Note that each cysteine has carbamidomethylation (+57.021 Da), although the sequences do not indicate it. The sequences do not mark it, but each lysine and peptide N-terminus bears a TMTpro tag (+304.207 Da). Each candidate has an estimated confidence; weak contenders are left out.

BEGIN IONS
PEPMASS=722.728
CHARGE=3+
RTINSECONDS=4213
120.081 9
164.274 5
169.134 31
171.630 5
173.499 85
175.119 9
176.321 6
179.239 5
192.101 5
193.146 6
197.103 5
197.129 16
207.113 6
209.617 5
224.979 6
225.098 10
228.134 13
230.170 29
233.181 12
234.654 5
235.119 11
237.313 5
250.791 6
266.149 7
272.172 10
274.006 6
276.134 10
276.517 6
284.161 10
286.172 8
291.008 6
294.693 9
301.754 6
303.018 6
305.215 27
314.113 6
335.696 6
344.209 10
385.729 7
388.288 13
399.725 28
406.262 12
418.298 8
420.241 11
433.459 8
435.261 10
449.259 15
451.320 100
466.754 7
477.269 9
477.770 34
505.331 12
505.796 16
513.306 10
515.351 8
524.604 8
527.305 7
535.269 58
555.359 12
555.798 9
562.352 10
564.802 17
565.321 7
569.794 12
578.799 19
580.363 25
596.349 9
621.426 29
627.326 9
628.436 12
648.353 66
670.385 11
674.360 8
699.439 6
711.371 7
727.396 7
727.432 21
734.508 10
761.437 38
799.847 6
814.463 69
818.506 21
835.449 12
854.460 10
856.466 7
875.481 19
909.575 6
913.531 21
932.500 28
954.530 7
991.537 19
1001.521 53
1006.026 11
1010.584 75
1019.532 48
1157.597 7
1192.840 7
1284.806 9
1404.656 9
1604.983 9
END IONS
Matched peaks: 451.32 [y_1]; 580.36 [y_2]; 727.43 [y_3]; 814.46 [y_4]; 913.53 [y_5]; 1010.58 [y_6]; 505.80 [y_6 2+]; 420.24 [b_1]; 535.27 [b_2]; 648.35 [b_3]; 761.44 [b_4]; 875.48 [b_5]; 932.50 [b_6]; 1019.53 [b_7]; 578.80 [b_8 2+]; 627.33 [b_9 2+]; 562.35 [y_2-H2O]; 565.32 [y_7-H2O 2+]; 1001.52 [b_7-H2O]; 569.79 [b_8-H2O 2+]; 711.37 [b_11-H2O 2+]; 991.54 [a_7]; 169.13 [int. PV-CO]; 197.10 [int. SH-CO]; 197.13 [int. PV]; 225.10 [int. SH]; 228.13 [int. LN]; 235.12 [int. HP]; 266.15 [int. PVS-H2O]; 284.16 [int. PVS]; 120.08 [imm F]; 305.22 [intact tag]
Likeliest peptide: DDILNGSHPVSFEK (prob. 99%)
Chemical formula: C84[13C]14H154N20[15N]4O30 | Monoisotopic mass: 2165.1614 Da | Backbone bonds with an ion: 13 of 13 | Observed mass: 2165.162 Da

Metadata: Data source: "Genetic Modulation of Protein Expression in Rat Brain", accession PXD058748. Sample origin: Rattus norvegicus. Peptides were produced with trypsin as the protease. Recorded with HCD fragmentation (instrument: Orbitrap Fusion).